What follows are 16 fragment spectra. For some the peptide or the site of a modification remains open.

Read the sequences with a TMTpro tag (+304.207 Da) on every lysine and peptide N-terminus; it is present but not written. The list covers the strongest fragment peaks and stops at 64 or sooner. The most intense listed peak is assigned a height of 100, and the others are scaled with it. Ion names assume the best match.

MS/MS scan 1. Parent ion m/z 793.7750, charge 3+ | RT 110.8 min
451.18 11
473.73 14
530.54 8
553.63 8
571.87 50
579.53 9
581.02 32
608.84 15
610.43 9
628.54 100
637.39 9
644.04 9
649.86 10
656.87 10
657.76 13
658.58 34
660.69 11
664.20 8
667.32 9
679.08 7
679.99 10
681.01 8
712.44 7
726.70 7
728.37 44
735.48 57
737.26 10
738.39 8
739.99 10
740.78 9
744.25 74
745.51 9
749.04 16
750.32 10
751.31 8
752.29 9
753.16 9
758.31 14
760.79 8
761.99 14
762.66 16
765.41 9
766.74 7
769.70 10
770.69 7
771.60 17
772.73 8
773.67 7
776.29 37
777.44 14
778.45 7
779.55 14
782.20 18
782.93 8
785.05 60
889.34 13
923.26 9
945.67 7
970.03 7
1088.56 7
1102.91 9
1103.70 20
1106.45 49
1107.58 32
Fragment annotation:
- 1106.45: y(9)
- 610.43: y(10)++ +L
- 889.34: b(6)
- 581.02: b(9)++ +GIT
- 637.39: b(10)++ +L
- 1088.56: y(9)-H2O
- 571.87: b(9)-H2O++
- 628.54: b(10)-H2O++
- 923.26: b(15)-H2O++
- 1107.58: y(9) isotope
ID: ALSEIAGITLPYDTLDQVR
Reliability: 0.45
Competing matches: -
Observed mass: 2378.303 Da

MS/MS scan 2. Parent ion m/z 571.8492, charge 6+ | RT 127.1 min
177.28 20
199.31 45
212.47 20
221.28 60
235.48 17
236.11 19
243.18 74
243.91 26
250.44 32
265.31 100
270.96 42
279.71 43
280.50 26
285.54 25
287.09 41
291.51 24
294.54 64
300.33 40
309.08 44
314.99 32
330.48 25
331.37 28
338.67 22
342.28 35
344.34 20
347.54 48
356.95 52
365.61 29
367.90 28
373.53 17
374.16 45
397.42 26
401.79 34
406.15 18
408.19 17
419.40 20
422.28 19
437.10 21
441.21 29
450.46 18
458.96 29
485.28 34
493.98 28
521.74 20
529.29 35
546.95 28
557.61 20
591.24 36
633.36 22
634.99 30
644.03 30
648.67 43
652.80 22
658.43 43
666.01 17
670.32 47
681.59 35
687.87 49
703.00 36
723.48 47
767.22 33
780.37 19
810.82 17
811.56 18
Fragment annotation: -
ID: no peptide assigned
Observed mass: 3425.052 Da

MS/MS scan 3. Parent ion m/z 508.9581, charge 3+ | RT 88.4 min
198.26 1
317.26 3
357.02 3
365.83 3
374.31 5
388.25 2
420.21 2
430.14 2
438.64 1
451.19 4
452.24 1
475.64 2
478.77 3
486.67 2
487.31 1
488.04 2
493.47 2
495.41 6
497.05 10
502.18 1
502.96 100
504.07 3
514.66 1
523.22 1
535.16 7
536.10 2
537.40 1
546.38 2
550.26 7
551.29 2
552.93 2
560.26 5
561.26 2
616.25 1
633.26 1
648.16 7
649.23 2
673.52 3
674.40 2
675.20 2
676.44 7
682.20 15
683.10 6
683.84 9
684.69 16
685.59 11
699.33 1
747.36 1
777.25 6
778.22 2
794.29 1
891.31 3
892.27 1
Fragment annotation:
- 451.19: y(3) +EFR
- 550.26: y(4) +V
- 502.96: precursor-H2O+++
- 452.24: y(3) isotope
- 551.29: y(4) isotope
ID: ELSLVEVEFR
Reliability: 0.45
Competing matches: -
Observed mass: 1523.852 Da

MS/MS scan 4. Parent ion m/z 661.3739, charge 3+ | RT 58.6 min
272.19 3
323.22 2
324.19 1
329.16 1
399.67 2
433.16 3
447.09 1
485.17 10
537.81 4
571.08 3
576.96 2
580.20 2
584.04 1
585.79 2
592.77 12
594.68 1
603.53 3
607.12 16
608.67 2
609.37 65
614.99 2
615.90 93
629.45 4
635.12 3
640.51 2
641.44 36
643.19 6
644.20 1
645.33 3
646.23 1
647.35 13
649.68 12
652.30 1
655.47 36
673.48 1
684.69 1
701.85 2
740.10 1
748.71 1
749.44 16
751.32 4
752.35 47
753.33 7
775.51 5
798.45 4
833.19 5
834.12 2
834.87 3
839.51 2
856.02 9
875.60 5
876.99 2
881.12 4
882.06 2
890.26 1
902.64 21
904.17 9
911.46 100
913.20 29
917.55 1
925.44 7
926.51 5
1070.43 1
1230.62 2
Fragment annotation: -
ID: no reliable match
Observed mass: 1981.100 Da

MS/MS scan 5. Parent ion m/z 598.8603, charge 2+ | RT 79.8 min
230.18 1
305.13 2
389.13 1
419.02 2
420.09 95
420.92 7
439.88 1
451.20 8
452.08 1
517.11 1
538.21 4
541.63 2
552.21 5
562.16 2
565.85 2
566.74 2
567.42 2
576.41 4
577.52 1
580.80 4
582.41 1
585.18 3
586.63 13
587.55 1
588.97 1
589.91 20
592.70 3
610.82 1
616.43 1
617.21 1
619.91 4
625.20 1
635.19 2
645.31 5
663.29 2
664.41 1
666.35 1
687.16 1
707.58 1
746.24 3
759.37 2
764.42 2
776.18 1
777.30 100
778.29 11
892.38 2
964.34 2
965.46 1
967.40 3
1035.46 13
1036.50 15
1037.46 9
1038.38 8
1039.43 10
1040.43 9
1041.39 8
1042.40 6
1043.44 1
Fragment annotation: -
ID: unassigned
Observed mass: 1195.706 Da

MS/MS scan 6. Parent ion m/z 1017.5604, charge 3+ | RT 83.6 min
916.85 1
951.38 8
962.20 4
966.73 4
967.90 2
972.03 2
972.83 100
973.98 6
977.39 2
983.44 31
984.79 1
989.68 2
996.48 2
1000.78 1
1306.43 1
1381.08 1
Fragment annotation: -
ID: unknown
Observed mass: 3049.659 Da

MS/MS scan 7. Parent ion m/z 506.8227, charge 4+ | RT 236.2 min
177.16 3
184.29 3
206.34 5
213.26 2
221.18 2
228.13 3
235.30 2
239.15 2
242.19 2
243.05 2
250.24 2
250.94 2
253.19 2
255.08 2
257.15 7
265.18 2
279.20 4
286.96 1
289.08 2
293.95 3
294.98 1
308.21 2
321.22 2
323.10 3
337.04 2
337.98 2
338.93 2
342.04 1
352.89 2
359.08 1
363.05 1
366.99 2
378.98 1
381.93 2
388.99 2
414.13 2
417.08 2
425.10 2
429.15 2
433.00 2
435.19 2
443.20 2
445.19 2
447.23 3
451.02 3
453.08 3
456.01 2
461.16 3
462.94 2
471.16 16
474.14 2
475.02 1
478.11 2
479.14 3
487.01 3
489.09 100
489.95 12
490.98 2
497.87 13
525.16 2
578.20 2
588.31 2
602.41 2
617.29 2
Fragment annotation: -
ID: no reliable match
Observed mass: 2023.262 Da

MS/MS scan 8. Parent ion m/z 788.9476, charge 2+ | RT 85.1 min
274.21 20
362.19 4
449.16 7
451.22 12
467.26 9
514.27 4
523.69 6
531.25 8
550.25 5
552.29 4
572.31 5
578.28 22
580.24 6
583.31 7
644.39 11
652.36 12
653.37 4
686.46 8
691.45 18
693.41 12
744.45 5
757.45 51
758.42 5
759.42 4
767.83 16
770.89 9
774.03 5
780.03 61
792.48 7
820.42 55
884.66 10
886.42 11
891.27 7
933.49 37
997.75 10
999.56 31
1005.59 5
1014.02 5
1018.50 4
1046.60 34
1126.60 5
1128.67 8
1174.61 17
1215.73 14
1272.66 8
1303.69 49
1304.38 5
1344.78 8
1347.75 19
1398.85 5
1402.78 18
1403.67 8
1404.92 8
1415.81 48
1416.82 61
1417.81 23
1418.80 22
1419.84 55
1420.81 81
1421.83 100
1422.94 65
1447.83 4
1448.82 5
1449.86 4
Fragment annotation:
- 274.21: y(2) +VR
- 531.25: y(4) +QE
- 644.39: y(5) +L
- 757.45: y(6) +L
- 886.42: y(7) +E
- 999.56: y(8) +L
- 1128.67: y(9) +E
- 1215.73: y(10) +S
- 362.19: b(1) +G
- 449.16: b(2) +S
- 578.28: b(3) +E
- 691.45: b(4) +L
- 820.42: b(5) +E
- 933.49: b(6) +L
- 1046.60: b(7) +L
- 1174.61: b(8) +Q
- 1303.69: b(9) +E
- 1402.78: b(10) +V
- 514.27: y(4)-NH3
- 550.25: a(3)
- 792.48: a(5)
- 1018.50: a(7)
- 780.03: precursor-H2O++
- 758.42: y(6) isotope
- 1403.67: b(10) isotope
ID: GSELELLQEVR
Reliability: 0.99
Competing matches: -
Molecular formula: C62[13C]7H118N16[15N]2O23 | Mass error: +0.9 ppm | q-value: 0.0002 | Taxon: Mus musculus | Observed mass: 1575.881 Da

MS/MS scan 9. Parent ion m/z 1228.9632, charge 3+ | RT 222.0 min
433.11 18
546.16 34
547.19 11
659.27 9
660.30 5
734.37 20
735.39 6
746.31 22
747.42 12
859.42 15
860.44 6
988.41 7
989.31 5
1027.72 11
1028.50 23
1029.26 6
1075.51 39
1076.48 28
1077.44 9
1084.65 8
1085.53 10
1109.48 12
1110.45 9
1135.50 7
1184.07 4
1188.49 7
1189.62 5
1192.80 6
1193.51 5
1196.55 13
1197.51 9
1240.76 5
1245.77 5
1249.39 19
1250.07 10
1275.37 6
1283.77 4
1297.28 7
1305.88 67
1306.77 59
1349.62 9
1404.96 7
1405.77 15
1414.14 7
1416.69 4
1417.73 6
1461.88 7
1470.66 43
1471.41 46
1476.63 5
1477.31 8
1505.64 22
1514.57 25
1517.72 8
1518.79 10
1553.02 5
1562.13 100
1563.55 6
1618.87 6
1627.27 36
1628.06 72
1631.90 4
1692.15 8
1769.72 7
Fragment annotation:
- 433.11: y(3) +EER
- 546.16: y(4) +L
- 659.27: y(5) +L
- 746.31: y(6) +S
- 859.42: y(7) +L
- 988.41: y(8) +E
- 1075.51: y(9) +S
- 1188.49: y(10) +I
- 1416.69: y(12) +DL
- 1517.72: y(13) +T
- 1476.63: y(26)++
- 734.37: b(4)
- 1109.48: b(7) +PDY
- 1028.50: b(16)++
- 1084.65: b(17)++ +I
- 1135.50: b(18)++ +T
- 1192.80: b(19)++ +D
- 1249.39: b(20)++ +L
- 1305.88: b(21)++ +I
- 1349.62: b(22)++ +S
- 1414.14: b(23)++ +E
- 1470.66: b(24)++ +L
- 1627.27: b(27)++ +SLL
- 1196.55: b(8) or y(21)++
- 547.19: y(4) isotope
- 660.30: y(5) isotope
- 735.39: b(4) isotope
- 747.42: y(6) isotope
- 860.44: y(7) isotope
- 989.31: y(8) isotope
- 1076.48: y(9) isotope
- 1110.45: b(7) isotope
- 1189.62: y(10) isotope
ID: VQTTPDYSPQEAFTNAITDLISELSLLEER
Reliability: 0.90
Competing matches: -
Molecular formula: C156[13C]7H259N37[15N]2O57 | Mass error: -1.8 ppm | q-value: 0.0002 | Taxon: Mus musculus | Observed mass: 3683.868 Da

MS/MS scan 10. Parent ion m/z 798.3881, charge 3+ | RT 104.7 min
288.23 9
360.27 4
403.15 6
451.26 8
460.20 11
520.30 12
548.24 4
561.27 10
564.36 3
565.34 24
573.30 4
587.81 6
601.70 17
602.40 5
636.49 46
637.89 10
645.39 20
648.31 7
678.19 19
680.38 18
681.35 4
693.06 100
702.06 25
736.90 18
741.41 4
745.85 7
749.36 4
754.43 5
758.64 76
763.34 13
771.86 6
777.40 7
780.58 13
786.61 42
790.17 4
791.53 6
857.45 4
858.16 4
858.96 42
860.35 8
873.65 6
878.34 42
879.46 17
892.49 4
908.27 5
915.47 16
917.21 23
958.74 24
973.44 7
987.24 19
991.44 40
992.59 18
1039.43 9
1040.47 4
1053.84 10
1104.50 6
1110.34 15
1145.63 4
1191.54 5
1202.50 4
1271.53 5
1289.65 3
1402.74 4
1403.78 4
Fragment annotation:
- 288.23: y(2) +LR
- 403.15: y(3) +D
- 460.20: y(4) +G
- 561.27: y(5) +T
- 648.31: y(6) +S
- 763.34: y(7) +D
- 878.34: y(8) +D
- 991.44: y(9) +I
- 1104.50: y(10) +L
- 1191.54: y(11) +S
- 678.19: y(12)++ +Y
- 857.45: y(15)++ +PDM[Oxidation]
- 565.34: b(2) +FL
- 680.38: b(3) +D
- 777.40: b(4) +P
- 892.49: b(5) +D
- 1039.43: b(6) +M[Oxidation]
- 520.30: b(6)++
- 1202.50: b(7) +Y
- 1289.65: b(8) +S
- 645.39: b(8)++
- 1402.74: b(9) +L
- 702.06: b(9)++
- 758.64: b(10)++ +I
- 917.21: b(13)++ +DDS
- 1053.84: b(16)++ +TGD
- 1110.34: b(17)++ +L
- 860.35: y(8)-H2O
- 973.44: y(9)-H2O
- 1271.53: b(8)-H2O
- 693.06: b(9)-H2O++
- 681.35: b(3) isotope
- 879.46: y(8) isotope
- 992.59: y(9) isotope
- 1040.47: b(6) isotope
ID: FLDPDM[Oxidation]YSLIDDSTGDLR
Reliability: 0.99
Competing matches: -
Molecular formula: C98[13C]7H162N22[15N]2O37S | Mass error: -0.2 ppm | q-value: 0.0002 | Taxon: Mus musculus | Observed mass: 2392.142 Da

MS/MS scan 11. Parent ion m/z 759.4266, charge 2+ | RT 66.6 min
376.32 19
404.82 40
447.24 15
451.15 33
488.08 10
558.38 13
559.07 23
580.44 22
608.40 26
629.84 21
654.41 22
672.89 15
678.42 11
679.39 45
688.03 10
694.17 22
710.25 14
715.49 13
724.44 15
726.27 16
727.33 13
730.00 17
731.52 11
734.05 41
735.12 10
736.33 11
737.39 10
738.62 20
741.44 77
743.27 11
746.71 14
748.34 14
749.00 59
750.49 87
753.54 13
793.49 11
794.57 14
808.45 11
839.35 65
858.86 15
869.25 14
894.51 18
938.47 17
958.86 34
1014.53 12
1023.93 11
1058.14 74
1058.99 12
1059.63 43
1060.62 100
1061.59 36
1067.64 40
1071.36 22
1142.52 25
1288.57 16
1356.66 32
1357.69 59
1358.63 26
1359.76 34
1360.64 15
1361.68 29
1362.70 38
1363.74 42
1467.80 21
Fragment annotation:
- 451.15: y(1) +K
- 1142.52: y(8)
- 376.32: b(1) +A
- 1067.64: b(8)
- 580.44: y(2) or b(3)
- 938.47: y(6) or b(7)
- 750.49: precursor-H2O++
ID: AGFGTEAEK
Reliability: 0.40
Competing matches: -
Observed mass: 1516.839 Da

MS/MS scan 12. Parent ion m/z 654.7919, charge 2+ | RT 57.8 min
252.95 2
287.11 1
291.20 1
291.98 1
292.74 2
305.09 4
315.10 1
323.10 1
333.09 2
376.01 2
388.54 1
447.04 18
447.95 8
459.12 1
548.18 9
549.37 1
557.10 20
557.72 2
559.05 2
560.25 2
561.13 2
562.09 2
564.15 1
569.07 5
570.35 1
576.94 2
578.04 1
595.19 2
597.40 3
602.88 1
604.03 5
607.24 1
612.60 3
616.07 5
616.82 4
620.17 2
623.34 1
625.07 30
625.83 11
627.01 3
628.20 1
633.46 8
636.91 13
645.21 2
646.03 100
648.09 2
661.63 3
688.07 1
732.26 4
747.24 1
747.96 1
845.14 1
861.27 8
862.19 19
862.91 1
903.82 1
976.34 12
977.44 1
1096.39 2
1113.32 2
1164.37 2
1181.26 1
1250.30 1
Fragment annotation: -
ID: unknown
Observed mass: 1307.569 Da

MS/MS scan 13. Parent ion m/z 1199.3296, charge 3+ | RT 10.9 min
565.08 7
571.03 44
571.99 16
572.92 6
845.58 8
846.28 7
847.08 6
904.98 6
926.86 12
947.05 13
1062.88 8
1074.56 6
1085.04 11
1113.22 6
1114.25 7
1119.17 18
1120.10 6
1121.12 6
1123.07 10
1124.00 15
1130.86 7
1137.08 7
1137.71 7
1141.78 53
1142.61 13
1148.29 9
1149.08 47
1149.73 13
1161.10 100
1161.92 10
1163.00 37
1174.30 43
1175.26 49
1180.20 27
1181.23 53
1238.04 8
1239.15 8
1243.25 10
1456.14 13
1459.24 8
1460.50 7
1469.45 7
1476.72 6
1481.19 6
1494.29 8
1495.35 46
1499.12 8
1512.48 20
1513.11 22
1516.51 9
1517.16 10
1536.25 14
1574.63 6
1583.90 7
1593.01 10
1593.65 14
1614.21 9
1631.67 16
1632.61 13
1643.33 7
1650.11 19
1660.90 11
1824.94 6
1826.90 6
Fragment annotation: -
ID: unassigned
Observed mass: 3594.967 Da

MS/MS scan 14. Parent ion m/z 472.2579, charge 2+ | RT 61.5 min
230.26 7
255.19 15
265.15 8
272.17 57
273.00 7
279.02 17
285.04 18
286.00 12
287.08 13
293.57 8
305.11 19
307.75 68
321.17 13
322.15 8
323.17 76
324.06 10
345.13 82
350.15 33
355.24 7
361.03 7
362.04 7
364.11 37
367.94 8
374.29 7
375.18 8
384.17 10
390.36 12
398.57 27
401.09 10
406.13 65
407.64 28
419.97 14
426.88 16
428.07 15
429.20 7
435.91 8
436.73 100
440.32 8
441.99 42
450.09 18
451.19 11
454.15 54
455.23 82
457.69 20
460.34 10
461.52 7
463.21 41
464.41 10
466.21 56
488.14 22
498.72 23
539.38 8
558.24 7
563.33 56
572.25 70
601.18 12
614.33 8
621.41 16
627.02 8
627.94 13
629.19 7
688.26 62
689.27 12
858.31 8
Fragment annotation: -
ID: not identified
Observed mass: 942.501 Da

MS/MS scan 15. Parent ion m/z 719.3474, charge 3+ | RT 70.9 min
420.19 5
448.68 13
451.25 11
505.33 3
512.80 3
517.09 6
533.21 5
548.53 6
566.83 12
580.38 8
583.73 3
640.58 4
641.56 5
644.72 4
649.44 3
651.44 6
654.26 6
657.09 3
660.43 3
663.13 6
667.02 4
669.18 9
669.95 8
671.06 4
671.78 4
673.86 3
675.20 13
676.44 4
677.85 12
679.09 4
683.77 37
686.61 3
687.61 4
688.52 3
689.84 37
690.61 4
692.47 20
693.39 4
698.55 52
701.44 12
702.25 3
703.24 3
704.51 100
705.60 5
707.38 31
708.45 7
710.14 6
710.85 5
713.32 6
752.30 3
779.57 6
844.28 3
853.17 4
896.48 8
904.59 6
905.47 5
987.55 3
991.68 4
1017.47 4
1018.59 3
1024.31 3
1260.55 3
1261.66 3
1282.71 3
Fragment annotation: -
ID: no confident match
Observed mass: 2155.020 Da

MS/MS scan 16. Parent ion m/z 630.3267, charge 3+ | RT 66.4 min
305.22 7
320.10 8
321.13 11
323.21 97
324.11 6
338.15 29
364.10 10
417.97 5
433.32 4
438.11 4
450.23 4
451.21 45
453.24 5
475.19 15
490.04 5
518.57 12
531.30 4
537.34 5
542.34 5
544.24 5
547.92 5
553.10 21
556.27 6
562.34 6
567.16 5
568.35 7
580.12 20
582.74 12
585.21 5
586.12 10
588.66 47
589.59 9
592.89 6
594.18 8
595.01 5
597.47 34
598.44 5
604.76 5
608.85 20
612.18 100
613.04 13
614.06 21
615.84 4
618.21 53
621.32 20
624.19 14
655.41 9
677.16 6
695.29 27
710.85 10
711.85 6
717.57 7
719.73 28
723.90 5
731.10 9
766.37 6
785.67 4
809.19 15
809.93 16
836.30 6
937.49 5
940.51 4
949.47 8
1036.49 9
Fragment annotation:
- 451.21: y(1) +K
- 580.12: y(2) +E
- 695.29: y(3) +D
- 766.37: y(4) +A
- 940.51: y(6) +SS
- 949.47: b(6)
- 475.19: b(6)++
- 1036.49: b(7) +S
- 597.47: b(9)++ +SA
- 655.41: b(10)++ +D
- 719.73: b(11)++ +E
- 433.32: y(1)-H2O
- 582.74: y(8)-H2O++
- 588.66: b(9)-H2O++
- 710.85: b(11)-H2O++
- 624.19: precursor-H2O+++
ID: DETGELSSADEK
Reliability: 0.95
Competing matches: -
Molecular formula: C66[13C]14H131N15[15N]4O32 | Mass error: +1.3 ppm | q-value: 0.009 | Taxon: Mus musculus | Observed mass: 1887.958 Da

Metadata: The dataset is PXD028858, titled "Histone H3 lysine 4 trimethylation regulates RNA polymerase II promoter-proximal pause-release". The sample under study is from Mus musculus. Conditions of this sample: strain: E14 embryonic stem cells, DPY30-mAID; material: cells; extract: immunoprecipitate; mixed conditions: vehicle (DMSO) 0 h and auxin 8 h; anti-RNA polymerase II and IgG control pull-downs. Digestion: trypsin. Instrument and fragmentation method: Orbitrap Fusion Lumos, CID. Fragment masses are of low resolution, good to about 0.5 m/z.